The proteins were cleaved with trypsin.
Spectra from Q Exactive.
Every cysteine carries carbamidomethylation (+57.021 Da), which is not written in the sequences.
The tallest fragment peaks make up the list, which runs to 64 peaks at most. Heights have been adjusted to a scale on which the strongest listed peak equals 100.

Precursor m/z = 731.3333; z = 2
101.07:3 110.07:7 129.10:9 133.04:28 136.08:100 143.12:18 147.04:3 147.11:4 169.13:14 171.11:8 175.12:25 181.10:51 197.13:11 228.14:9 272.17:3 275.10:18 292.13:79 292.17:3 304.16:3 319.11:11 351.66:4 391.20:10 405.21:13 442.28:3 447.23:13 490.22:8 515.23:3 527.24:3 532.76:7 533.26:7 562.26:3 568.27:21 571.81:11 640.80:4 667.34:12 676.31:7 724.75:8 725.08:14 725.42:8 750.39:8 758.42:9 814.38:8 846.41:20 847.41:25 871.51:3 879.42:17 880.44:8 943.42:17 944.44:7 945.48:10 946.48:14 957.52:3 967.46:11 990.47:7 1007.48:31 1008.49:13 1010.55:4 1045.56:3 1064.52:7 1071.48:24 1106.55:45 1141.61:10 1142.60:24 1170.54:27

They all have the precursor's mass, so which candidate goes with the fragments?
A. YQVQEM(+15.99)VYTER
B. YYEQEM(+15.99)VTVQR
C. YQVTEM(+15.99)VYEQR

YQVQEM(+15.99)VYTER, labeled A.

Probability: 90%
Matched peaks: imm(Y) (136.08); b2 (292.13); y9-CH4SO (1106.55); y8-CH4SO (1007.48); y9 (1170.54); y1 (175.12); y8 (1071.48); y4 (568.27); b2-NH3 (275.10); y7 (943.42); y7-CH4SO (879.42); y3 (405.21); y5 (667.34); b3 (391.20); y6 (814.38); y10-H2O++ (640.80); y8-H2O++ (527.24); imm(Q) (101.07); y2 (304.16)
Likely also present: TGCPVVGINDSGGAR [z=2] - b3 (319.11); y5 (447.23); b5 (515.23); y6 (562.26); y7 (676.31); y9 (846.41)